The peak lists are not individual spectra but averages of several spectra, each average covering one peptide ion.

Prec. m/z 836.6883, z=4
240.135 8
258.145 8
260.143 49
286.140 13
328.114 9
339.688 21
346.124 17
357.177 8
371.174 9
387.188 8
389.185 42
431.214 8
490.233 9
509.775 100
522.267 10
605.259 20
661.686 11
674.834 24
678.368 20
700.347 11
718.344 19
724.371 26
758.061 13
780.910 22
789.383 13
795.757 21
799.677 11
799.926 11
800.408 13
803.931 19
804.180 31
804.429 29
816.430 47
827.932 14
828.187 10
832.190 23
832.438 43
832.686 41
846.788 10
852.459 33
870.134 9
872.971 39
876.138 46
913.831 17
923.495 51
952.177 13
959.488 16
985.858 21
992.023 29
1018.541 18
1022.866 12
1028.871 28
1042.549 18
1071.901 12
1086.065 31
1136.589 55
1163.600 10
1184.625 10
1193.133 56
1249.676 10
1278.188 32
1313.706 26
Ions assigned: y8^2+ (509.78), y22^2+ (1193.13), y21^2+ (1136.59), y17^2+ (923.50), b2 (260.14), y15^2+ (816.43), y25^3+ (876.14), precursor-17^4+ (832.44), b3 (389.19), precursor-17^4+ iso1 (832.69), y16^2+ (872.97), y24^3+ (852.46), y24^2+ (1278.19), y20^2+ (1086.07), y30^4+ iso1 (804.18), y30^4+ iso2 (804.43), y18^2+ (992.02), y29^3+ (1028.87), y25^2+ (1313.71), y13^2+ (724.37), y12^2+ (674.83), precursor-18^4+ (832.19), y14^2+ (780.91), y28^3+ (985.86), y22^3+ (795.76), y5^2+ (339.69), b5 (605.26), y5 (678.37), b6 (718.34), y30^4+ (803.93), y8 (1018.54), y19^2+ (1042.55), y26^3+ (913.83), ETD internal (346.12), b9 (959.49), y27^3+ (952.18), b7 (789.38), y21^3+ (758.06), b15^2+ (800.41), y18^3+ (661.69), b23^2+ (1163.60), y4 (522.27), y22-17^2+ (1184.63), y23^2+ (1249.68), b3-18 (371.17), ETD-18 internal (328.11), b4 (490.23), DIAG internal (357.18), KE internal (258.15), KE-18 internal (240.14), y11^3+ (431.21)
Sequence: MKETDIAGILTSTHTIALVGASDKPDRPSYR - 99%
Explained intensity: 91%
Bonds covered: 23 of 30
From protein: Uncharacterized protein YccU (yccU, P75874)
Protein positions: 1-31

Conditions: Species: Escherichia coli. Acquired with HCD fragmentation.